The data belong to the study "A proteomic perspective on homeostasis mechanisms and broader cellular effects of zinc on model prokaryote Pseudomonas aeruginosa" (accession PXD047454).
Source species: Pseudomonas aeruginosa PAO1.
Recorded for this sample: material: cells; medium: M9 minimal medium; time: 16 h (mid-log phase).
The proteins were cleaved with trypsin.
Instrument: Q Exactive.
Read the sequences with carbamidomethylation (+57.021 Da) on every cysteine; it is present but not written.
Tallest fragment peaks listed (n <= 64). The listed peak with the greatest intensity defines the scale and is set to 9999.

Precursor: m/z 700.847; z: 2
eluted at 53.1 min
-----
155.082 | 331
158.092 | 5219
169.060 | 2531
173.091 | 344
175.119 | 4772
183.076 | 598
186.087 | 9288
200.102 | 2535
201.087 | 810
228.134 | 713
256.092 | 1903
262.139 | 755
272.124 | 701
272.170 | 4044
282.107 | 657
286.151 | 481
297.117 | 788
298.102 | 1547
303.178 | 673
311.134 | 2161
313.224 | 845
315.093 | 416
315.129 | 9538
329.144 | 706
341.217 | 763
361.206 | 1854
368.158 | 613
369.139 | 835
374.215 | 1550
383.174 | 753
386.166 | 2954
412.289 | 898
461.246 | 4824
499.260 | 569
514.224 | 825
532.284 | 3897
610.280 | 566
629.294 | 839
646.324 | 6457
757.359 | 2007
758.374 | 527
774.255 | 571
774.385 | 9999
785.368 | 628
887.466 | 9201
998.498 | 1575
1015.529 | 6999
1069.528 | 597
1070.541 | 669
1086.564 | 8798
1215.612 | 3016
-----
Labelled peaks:
- 175.119: y1+ +R
- 303.178: y2+ +Q
- 374.215: y3+ +A
- 461.246: y4+ +S
- 532.284: y5+ +A
- 646.324: y6+ +N
- 774.385: y7+ +Q
- 887.466: y8+ +L
- 1015.529: y9+ +Q
- 1086.564: y10+ +A
- 1215.612: y11+ +E
- 186.087: b2+ +NA
- 315.129: b3+ +E
- 386.166: b4+ +A
- 514.224: b5+ +Q
- 286.151: y2-NH3+
- 629.294: y6-NH3+
- 757.359: y7-NH3+
- 998.498: y9-NH3+
- 499.260: y9-H2O++
- 1069.528: y10-NH3+
- 169.060: b2-NH3+
- 297.117: b3-H2O+
- 298.102: b3-NH3+
- 368.158: b4-H2O+
- 369.139: b4-NH3+
- 610.280: b6-NH3+
- 158.092: a2+
- 173.091: internal AE-CO
- 183.076: internal AE-H2O
- 200.102: internal AQ
- 201.087: internal AE
- 272.124: internal AEA
- 311.134: internal EAQ-H2O
- 329.144: internal EAQ
- 1070.541: y10-NH3+ isotope
First choice: NAEAQLQNASAQR
P(correct): 0.99
Runners-up: none close
PTMs: none
Chemical formula: C55H93N21O22
Bonds covered: 11 of 12
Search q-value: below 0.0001
From protein: Lipotoxon F, LptF (lptF, Q9HXU8)
Protein positions: 97-109
Organism: Pseudomonas aeruginosa
Measured neutral mass: 1399.679 Da